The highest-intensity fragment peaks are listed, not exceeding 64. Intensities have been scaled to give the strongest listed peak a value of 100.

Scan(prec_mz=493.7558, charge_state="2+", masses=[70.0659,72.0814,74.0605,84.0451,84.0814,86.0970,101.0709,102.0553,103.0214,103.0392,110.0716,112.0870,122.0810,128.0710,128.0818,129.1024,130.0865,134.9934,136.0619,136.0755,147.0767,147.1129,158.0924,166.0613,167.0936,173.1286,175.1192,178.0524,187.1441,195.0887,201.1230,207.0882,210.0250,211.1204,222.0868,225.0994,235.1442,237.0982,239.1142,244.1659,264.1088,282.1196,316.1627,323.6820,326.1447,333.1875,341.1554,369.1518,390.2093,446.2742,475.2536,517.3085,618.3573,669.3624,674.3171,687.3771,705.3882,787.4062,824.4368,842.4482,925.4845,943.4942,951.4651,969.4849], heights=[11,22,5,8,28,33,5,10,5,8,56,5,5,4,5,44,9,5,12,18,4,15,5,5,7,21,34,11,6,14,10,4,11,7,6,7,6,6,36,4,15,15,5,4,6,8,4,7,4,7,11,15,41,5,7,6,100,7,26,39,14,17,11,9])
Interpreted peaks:
mz,ion
74.06,immonium T
86.10,immonium L/I
110.07,immonium H
112.09,immonium R-NH3
158.09,y1-NH3
173.13,int IS-CO
175.12,y1
201.12,int IS
207.09,int HS-H2O
225.10,int HS
264.11,b2-H2O
282.12,b2
316.16,y3-NH3
326.14,int HST
333.19,y3
341.16,a3
369.15,b3
446.27,y4
517.31,y5
618.36,y6
687.38,y7-H2O
705.39,y7
824.44,y8-H2O
842.45,y8
Ranking:
1) [Carbamyl]-THSTAISAR (0.90)
Chemical formula: C39H67N15O15
Mass error: +3.0 ppm
Share of listed intensity explained: 53%
From protein: Phenylalanine--tRNA ligase alpha subunit (FRS2, P15625)
Organism: Saccharomyces cerevisiae
Measured neutral mass: 985.497 Da

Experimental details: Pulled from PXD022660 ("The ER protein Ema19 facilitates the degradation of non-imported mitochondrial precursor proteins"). Organisms in this study: Chlamydomonas reinhardtii and Saccharomyces cerevisiae. The sample: material: cell lysate; medium: full medium with 2% glucose; extract: GFP-Trap co-immunoprecipitation, on-bead tryptic digest. The peptides result from digestion with trypsin. The mass spectrometer used for acquisition was Q Exactive HF. The peak lists were processed by MaxQuant, which moves fragments of known charge to their 1+ m/z.